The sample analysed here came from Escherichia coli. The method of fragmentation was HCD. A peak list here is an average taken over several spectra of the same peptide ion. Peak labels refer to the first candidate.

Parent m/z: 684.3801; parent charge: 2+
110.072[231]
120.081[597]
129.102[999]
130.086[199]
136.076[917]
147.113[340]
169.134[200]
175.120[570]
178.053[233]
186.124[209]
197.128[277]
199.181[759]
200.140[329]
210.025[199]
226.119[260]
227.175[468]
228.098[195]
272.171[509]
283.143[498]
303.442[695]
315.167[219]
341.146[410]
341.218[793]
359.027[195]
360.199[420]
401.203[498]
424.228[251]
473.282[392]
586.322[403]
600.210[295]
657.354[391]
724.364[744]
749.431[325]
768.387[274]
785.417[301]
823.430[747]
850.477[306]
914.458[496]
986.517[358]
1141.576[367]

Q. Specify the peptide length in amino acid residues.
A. It has 13 residues.

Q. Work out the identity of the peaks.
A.
- y4, 401.203
- y6 +GK, 586.322
- y7 +A, 657.354
- y8 +Q, 785.417
- y9 +E, 914.458
- y11 +NL, 1141.576
- b2 +LL, 227.175
- b3 +N, 341.218
- y8-17, 768.387
- a2, 199.181

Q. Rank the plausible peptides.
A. LLNLEQAGKPVAD - secure, 99%

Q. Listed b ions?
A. b2 and b3.

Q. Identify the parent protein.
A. Outer membrane protein assembly factor BamC (bamC, P0A903), residues 178 to 190.